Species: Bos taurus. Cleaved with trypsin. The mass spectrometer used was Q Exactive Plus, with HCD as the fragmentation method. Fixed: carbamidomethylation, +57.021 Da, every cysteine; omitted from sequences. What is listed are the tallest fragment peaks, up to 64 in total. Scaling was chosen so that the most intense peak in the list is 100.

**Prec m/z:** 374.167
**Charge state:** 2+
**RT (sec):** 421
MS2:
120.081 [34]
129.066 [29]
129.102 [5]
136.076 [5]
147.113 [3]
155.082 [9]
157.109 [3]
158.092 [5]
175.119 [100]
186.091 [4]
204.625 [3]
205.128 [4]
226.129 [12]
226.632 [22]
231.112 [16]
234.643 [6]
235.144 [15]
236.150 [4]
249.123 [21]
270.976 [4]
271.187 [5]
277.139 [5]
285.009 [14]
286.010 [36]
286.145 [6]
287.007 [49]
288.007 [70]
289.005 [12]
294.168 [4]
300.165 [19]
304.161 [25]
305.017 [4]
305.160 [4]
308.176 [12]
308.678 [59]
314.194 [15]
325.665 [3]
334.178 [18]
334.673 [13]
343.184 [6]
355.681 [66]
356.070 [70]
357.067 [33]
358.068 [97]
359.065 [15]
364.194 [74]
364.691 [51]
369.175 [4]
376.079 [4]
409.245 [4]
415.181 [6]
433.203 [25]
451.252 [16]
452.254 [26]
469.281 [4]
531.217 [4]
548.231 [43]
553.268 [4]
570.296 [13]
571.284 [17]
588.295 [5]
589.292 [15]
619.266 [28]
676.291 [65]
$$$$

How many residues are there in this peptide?
Length: 7 residues.

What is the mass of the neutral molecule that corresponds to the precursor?
It comes to 746.319 Da, via (m/z − 1.00728) × 2.

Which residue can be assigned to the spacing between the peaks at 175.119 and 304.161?
The match is glutamate (E): gap 129.042, residue mass 129.043.

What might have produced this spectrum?
AGADEER (99%)

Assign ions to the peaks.
ion	m/z
b2	129.066
y1-H2O	157.109
y1-NH3	158.092
y1	175.119
y2	304.161
y3	433.203
y4	548.231
y5	619.266
y6	676.291

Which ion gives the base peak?
The identity of the m/z 175.119 peak is y1: the last residue (R), charge 1+.